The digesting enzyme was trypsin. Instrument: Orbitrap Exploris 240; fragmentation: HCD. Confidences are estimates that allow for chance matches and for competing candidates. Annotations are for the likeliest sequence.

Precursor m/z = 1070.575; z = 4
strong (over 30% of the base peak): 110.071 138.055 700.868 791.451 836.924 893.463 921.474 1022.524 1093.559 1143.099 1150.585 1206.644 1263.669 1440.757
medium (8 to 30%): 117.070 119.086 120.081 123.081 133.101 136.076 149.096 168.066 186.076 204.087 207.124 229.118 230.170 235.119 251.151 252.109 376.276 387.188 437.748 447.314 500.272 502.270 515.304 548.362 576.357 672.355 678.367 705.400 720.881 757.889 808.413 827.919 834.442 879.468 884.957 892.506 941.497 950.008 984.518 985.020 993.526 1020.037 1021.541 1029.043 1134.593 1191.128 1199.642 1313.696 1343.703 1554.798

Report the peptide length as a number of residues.
It has 35 residues.

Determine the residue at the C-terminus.
Lysine, K.

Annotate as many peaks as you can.
y1 +K[+229.1629] at 376.276 | y2 +A at 447.314 | y3 +E at 576.357 | y4 +E at 705.400 | y5 +E at 834.442 | y6 +S at 921.474 | y7 +T at 1022.524 | y8 +A at 1093.559 | y9 +L at 1206.644 | y10 +H at 1343.703 | y10(2+) at 672.355 | y11 +P at 1440.757 | y11(2+) at 720.881 | y12 +N at 1554.798 | y15(2+) +VEV at 941.497 | y20(2+) at 1191.128 | b3 +[+229.1629]-EGV at 515.304 | b4 +Y at 678.367 | b5 +I at 791.451 | b6 +T at 892.506 | b7 +E at 1021.541 | b8 +E at 1150.585 | b9 +I at 1263.669 | b10(2+) +H at 700.868 | b11(2+) +N at 757.889 | b12(2+) +T at 808.413 | b13(2+) +G at 836.924 | b14(2+) +L at 893.463 | b15(2+) +L at 950.008 | b16(2+) +S at 993.526 | b17(2+) +A at 1029.043 | b19(2+) +LD at 1143.099 | b20(2+) +L at 1199.642 | b22(2+) +VE at 1313.696 | b13-H2O(2+) at 827.919 | b14-NH3(2+) at 884.957 | b16-H2O(2+) at 984.518 | b16-NH3(2+) at 985.020 | b17-H2O(2+) at 1020.037 | b19-NH3(2+) at 1134.593 | PH-CO internal at 207.124 | LD internal at 229.118 | PH internal at 235.119 | IH internal at 251.151 | HN internal at 252.109 | SALD internal at 387.188 | Imm-H at 110.071 | Imm-Y at 136.076 | cleaved tag at 230.170

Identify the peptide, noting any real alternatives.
{"[+229.1629]-EGVYITEEIHNTGLLSALDLVEVNPHLATSEEEAK[+229.1629]": "99%"}

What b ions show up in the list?
b3, b4, b5, b6, b7, b8, b9, b10, b11, b12, b13, b14, b15, b16, b17, b19, b20 and b22.

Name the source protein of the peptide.
Arginase-2, mitochondrial (Arg2, O08691), residues 275 to 309.